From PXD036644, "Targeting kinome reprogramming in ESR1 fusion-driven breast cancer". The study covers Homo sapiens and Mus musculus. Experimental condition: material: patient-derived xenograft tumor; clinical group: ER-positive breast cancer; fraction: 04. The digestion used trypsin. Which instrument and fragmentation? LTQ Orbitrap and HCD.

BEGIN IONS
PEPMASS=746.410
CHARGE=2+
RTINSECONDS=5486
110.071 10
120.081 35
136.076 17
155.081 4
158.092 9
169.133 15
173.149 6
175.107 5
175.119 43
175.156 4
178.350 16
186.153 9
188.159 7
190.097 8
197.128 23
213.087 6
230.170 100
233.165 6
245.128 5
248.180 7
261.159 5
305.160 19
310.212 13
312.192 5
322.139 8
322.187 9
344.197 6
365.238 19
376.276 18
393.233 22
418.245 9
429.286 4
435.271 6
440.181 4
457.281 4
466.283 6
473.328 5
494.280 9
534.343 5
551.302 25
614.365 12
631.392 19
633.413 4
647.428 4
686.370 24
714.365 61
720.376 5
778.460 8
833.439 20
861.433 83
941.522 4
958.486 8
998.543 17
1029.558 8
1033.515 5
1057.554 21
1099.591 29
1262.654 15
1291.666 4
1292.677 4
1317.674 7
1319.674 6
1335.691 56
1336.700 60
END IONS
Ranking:
  (+229.16)-YTGYFPVIFR - very strong, 99%
Elemental formula: C72[13C]4H107N14[15N]O16
Calculated monoisotopic mass: 1490.8125 Da
Matched intensity: 72%
Bonds covered: 9 of 9
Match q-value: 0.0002
Protein match: Melanoma-associated antigen C1 (MAGEC1, O60732)
Protein's organism: Homo sapiens
Order taken from the database: none
Fragment annotation: Imm-F (120.081) | Imm-Y (136.076) | y1-NH3+ (158.092) | int(PV-CO) (169.133) | y1+ (175.119) | int(PV) (197.128) | tag ion (230.170) | int(IF-CO) (233.165) | int(FP) (245.128) | int(IF) (261.159) | y2-NH3+ (305.160) | int(PVI) (310.212) | int(TGY) (322.139) | y2+ (322.187) | int(FPV) (344.197) | a1+ (365.238) | b1+ (393.233) | y3-NH3+ (418.245) | y3+ (435.271) | int(FPVI) (457.281) | a2+ (466.283) | b2+ (494.280) | y4+ (534.343) | b3+ (551.302) | y5-NH3+ (614.365) | y5+ (631.392) | a4+ (686.370) | b4+ (714.365) | y6+ (778.460) | a5+ (833.439) | b5+ (861.433) | y7+ (941.522) | b6+ (958.486) | y8+ (998.543) | a7+ (1029.558) | b7+ (1057.554) | y9+ (1099.591)